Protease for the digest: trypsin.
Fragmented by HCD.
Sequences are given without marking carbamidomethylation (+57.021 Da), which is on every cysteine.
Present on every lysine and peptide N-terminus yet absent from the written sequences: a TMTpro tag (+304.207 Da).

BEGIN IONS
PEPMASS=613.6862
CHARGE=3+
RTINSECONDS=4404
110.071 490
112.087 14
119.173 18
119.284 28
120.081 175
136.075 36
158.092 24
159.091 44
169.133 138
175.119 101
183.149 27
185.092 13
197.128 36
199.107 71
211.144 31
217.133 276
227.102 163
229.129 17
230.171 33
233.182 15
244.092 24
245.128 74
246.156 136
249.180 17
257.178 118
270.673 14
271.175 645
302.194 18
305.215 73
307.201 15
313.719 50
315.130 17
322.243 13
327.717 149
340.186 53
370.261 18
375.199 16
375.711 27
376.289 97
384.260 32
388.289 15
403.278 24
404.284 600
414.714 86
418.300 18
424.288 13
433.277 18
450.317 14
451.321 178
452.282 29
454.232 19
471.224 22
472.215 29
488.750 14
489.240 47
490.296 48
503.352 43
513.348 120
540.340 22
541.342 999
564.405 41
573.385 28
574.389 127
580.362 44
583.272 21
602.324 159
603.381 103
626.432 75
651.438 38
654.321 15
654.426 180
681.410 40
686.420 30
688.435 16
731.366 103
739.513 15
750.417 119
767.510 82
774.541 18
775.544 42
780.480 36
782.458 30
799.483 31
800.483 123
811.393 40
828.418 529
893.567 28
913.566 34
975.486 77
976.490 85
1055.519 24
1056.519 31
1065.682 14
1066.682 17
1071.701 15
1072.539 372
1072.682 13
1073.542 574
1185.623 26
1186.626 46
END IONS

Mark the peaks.
175.12 -> y1, 246.16 -> y2, 375.20 -> y3, 489.24 -> y4, 245.13 -> y4(2+), 602.32 -> y5, 731.37 -> y6, 828.42 -> y7, 414.71 -> y7(2+), 975.49 -> y8, 1072.54 -> y9, 1185.62 -> y10, 404.28 -> b1, 541.34 -> b2, 271.18 -> b2(2+), 654.43 -> b3, 327.72 -> b3(2+), 767.51 -> b4, 384.26 -> b4(2+), 158.09 -> y1-17, 229.13 -> y2-17, 472.22 -> y4-17, 811.39 -> y7-17, 1055.52 -> y9-17, 376.29 -> a1, 513.35 -> a2, 626.43 -> a3, 739.51 -> a4, 183.15 -> int. LP-28, 199.11 -> int. PE-28, 211.14 -> int. LP, 227.10 -> int. PE, 244.09 -> int. NE, 315.13 -> int. NEA, 340.19 -> int. PEI, 454.23 -> int. PEIN, 471.22 -> int. PFPE, 583.27 -> int. PEINE, 110.07 -> imm H, 112.09 -> imm R-17, 120.08 -> imm F, 305.22 -> cleaved tag, 976.49 -> y8 13C, 1056.52 -> y9-17 13C

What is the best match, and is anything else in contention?
VHILPFPEINEAR
Est. probability: 0.99

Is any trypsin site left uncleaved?
It has none.